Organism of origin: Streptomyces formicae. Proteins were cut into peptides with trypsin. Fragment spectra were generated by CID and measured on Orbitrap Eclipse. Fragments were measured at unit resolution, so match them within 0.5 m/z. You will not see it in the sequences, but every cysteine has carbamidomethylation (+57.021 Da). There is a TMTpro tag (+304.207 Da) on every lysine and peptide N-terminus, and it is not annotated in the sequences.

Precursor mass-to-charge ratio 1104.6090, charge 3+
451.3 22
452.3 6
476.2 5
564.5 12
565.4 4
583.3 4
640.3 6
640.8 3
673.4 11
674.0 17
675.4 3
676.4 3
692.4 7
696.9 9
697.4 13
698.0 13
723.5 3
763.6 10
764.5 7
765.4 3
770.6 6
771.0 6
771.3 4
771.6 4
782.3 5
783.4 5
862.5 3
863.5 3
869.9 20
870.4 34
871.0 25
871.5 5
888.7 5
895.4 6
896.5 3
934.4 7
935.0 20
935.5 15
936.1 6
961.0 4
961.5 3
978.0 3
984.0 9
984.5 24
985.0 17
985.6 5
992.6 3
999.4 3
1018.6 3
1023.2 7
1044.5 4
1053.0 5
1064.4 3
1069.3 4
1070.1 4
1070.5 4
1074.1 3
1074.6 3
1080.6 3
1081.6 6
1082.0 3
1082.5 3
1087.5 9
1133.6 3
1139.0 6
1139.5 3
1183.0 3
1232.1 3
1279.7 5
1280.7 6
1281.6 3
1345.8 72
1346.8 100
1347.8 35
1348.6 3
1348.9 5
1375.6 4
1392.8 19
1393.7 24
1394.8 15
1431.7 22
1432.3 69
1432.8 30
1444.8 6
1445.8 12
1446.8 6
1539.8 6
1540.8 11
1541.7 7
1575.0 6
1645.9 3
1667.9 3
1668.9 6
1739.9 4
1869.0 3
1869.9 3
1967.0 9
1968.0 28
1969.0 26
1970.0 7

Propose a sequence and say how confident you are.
{"AVSLNVEDFIFQAEVPQEEVAQIK": "very strong, 99%"}

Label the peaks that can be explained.
y1+ 451.3
y2+ 564.5
y3+ 692.4
y4+ 763.6
y5+ 862.5
y9+ 1345.8
y9++ 673.4
y10+ 1444.8
b6+ 888.7
b9+ 1279.7
b10+ 1392.8
b10++ 696.9
b11+ 1539.8
b12+ 1667.9
b13++ 870.4
b14++ 935.0
b15+ 1967.0
b15++ 984.5
b23++ 1431.7
b17-H2O++ 1087.5
y1+ isotope 452.3
y2+ isotope 565.4
y4+ isotope 764.5

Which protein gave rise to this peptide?
Transcription termination/antitermination protein NusG (nusG, A0A291QE65), residues 127 to 150.

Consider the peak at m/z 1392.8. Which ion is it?
m/z 1392.8 is identified as b10+, representing the first 10 residues (AVSLNVEDFI), charge 1+.

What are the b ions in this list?
b6, b9, b10, b11, b12, b13, b14, b15 and b23.